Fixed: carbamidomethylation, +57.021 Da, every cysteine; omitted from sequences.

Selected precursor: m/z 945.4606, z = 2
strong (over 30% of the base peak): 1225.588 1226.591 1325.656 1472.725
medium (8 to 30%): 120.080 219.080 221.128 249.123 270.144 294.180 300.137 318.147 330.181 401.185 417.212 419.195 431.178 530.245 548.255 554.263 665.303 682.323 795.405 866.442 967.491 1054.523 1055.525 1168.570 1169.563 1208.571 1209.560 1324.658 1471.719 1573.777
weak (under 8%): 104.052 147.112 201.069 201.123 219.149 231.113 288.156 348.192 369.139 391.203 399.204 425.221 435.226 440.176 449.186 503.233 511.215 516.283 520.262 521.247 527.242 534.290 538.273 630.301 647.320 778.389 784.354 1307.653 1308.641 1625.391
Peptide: MSVTFVGNSTAIQEMFK
P(correct): 0.99
PTMs: none
Elemental formula: C83H132N20O26S2
Bond coverage: 15 of 16
Protein match: Tubulin beta chain (P10878)
Protein positions: 363-379
Neutral mass: 1888.907 Da
Stretches of unproven order: M1-S2
Assignments:
104.052  immonium M
120.080  immonium F
147.112  y1
201.069  b2-H2O
201.123  int(VT)
219.080  b2
221.128  int(TF-CO)
231.113  int(TF-H2O)
249.123  int(TF)
270.144  int(SVT-H2O)
288.156  int(SVT)
294.180  y2
300.137  b3-H2O
318.147  b3
330.181  int(VTF-H2O)
348.192  int(VTF)
391.203  a4
401.185  b4-H2O
419.195  b4
425.221  y3
435.226  int(SVTF)
548.255  b5-H2O
554.263  y4
647.320  b6-H2O
682.323  y5
795.405  y6
866.442  y7
967.491  y8
1054.523  y9
1055.525  y9 13C
1168.570  y10
1208.571  y11-NH3
1225.588  y11
1324.658  y12
1471.719  y13

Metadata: This one is from Toxoplasma gondii ME49. Conditions of this sample: strain: ME49; extract: in-gel tryptic digest. The proteins had been digested by trypsin. Instrument | Orbitrap Eclipse.